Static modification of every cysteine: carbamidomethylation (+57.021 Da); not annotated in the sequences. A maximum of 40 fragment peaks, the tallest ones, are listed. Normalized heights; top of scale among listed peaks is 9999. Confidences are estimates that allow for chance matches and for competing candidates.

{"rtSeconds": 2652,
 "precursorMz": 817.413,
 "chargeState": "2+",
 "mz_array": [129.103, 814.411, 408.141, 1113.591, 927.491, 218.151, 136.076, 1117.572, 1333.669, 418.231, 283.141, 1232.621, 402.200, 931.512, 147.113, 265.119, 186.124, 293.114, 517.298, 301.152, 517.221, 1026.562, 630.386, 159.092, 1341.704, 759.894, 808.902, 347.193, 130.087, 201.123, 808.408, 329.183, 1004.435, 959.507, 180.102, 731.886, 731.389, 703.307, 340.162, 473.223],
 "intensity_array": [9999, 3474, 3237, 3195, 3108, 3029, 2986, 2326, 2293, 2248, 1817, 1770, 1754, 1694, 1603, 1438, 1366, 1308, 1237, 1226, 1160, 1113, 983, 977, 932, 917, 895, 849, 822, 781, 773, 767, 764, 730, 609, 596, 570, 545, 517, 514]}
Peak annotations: 147.113 -> y1 | 218.151 -> y2 | 347.193 -> y3 | 418.231 -> y4 | 517.298 -> y5 | 630.386 -> y6 | 931.512 -> y9 | 1232.621 -> y11 | 1333.669 -> y12 | 731.389 -> y13²⁺ | 759.894 -> y14²⁺ | 301.152 -> b3 | 402.200 -> b4 | 703.307 -> b6 | 1004.435 -> b9 | 129.103 -> y1-H2O | 130.087 -> y1-NH3 | 201.123 -> y2-NH3 | 329.183 -> y3-H2O | 283.141 -> b3-H2O | 808.408 -> precursor-H2O²⁺ | 808.902 -> precursor-NH3²⁺ | 186.124 -> int. GK | 159.092 -> immonium W | 731.886 -> y13²⁺ 13C
Plausible peptides: {"DGKTDWDSVIVAEAK": "99%"}
Elemental formula: C71H112N18O26; Theoretical neutral mass: 1632.7995 Da; Intensity explained: 60%; Backbone bonds with an ion: 11 of 14; Measured neutral mass: 1632.811 Da; Order not fixed by the main ion series: D5-W6, D7-V9

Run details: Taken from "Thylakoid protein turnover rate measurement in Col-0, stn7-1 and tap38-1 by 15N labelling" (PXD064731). The material is from Arabidopsis thaliana. Conditions of this sample: strain: Col-0; genotype: wild type; treatment: 15N metabolic labelling. Protease for the digest: trypsin. These are HCD spectra acquired on Orbitrap Exploris 240.